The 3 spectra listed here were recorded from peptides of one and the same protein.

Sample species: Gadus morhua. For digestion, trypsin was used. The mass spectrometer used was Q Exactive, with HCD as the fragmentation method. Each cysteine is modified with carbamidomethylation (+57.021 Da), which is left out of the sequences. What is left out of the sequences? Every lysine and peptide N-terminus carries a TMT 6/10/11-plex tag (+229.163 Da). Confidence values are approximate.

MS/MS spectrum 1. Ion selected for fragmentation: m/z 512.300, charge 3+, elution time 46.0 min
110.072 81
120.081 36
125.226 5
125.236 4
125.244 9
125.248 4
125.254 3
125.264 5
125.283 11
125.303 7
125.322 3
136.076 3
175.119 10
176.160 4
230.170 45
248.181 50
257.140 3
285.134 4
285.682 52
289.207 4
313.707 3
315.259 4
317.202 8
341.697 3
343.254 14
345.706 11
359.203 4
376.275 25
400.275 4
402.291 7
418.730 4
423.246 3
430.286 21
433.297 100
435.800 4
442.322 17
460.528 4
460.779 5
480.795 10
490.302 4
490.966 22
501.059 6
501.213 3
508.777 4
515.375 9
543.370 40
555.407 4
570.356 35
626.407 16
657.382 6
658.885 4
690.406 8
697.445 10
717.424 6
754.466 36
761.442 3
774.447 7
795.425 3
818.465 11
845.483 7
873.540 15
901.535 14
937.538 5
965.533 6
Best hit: SLLM(ox)AGFHGK
Match confidence: 99%
Alternative assignments: none in contention
Fragment matches: y1 = 376.275 | y2 = 433.297 | y3 = 570.356 | y3^2+ = 285.682 | y4 = 717.424 | y5 = 774.447 | y6 = 845.483 | y6^2+ = 423.246 | b1 = 317.202 | b2 = 430.286 | b3 = 543.370 | b4 = 690.406 | b5 = 761.442 | b6 = 818.465 | b7 = 965.533 | b4-CH4SO = 626.407 | b5-CH4SO = 697.445 | b6-CH4SO = 754.466 | b7-CH4SO = 901.535 | a1 = 289.207 | a2 = 402.291 | a3 = 515.375 | a7 = 937.538 | precursor-CH4SO^3+ = 490.966 | int FH-CO = 257.140 | int FH = 285.134 | H immonium = 110.072 | F immonium = 120.081 | intact tag = 230.170

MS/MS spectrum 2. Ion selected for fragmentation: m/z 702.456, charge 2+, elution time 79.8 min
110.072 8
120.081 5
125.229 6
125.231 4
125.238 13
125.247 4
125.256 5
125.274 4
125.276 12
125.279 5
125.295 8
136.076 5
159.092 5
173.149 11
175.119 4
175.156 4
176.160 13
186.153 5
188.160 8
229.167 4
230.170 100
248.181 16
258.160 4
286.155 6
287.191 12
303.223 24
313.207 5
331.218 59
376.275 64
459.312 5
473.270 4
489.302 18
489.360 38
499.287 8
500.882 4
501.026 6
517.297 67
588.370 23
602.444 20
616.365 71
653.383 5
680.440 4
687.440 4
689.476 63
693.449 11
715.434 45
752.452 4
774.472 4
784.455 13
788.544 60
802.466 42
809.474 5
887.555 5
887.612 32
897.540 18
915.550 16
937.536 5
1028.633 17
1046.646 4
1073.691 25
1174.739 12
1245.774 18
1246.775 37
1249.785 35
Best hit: TWVVSLLK
Match confidence: 99%
Alternative assignments: none in contention
Fragment matches: y1 = 376.275 | y2 = 489.360 | y3 = 602.444 | y4 = 689.476 | y5 = 788.544 | y6 = 887.612 | y7 = 1073.691 | b1 = 331.218 | b2 = 517.297 | b3 = 616.365 | b4 = 715.434 | b5 = 802.466 | b6 = 915.550 | b7 = 1028.633 | b2-H2O = 499.287 | b5-H2O = 784.455 | b6-H2O = 897.540 | a1 = 303.223 | a2 = 489.302 | a3 = 588.370 | a4 = 687.440 | a5 = 774.472 | a6 = 887.555 | precursor-H2O^2+ = 693.449 | int WV-CO = 258.160 | int WV = 286.155 | W immonium = 159.092 | intact tag = 230.170

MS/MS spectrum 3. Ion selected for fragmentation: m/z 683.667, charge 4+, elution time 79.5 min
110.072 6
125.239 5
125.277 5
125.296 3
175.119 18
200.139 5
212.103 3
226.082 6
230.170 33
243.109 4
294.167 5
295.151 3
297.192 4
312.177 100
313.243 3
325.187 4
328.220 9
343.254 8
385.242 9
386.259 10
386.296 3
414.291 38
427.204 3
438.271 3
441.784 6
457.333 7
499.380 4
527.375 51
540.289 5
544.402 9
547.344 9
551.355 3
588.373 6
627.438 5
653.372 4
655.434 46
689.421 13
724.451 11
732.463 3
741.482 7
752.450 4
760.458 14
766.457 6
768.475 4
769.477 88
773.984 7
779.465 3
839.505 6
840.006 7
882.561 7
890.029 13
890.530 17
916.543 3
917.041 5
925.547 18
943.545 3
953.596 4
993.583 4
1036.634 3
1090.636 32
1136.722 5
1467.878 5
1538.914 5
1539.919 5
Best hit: LALQNIATMVKPGGILIIDHR
Match confidence: 99%
Alternative assignments: none in contention
Fragment matches: y1 = 175.119 | y2 = 312.177 | y3 = 427.204 | y4 = 540.289 | y5 = 653.372 | y6 = 766.457 | y9 = 993.583 | y10 = 1090.636 | y11^2+ = 724.451 | y12^2+ = 773.984 | y13^2+ = 839.505 | y14^2+ = 890.029 | y15^2+ = 925.547 | b1 = 343.254 | b2 = 414.291 | b3 = 527.375 | b4 = 655.434 | b5 = 769.477 | b6 = 882.561 | b7 = 953.596 | y2-H2O = 294.167 | y2-NH3 = 295.151 | y15-H2O^2+ = 916.543 | y15-NH3^2+ = 917.041 | b5-NH3 = 752.450 | b8-H2O = 1036.634 | a2 = 386.296 | a3 = 499.380 | a4 = 627.438 | a5 = 741.482 | int PGG = 212.103 | int QN = 243.109 | int PGGI = 325.187 | int PGGIL = 438.271 | int VK = 457.333 | int PGGILI = 551.355 | int MVK = 588.373 | int TMVK = 689.421 | H immonium = 110.072 | intact tag = 230.170 | y13^2+ 13C = 840.006 | y14^2+ 13C = 890.530

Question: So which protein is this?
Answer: Glycine N-methyltransferase (gnmt, A0A8C4ZDK1).

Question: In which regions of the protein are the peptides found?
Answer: TWVVSLLK (48-55), LALQNIATMVKPGGILIIDHR (158-178), SLLMAGFHGK (255-264).

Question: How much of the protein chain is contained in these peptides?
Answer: Out of 303 residues, 39; that is 13%.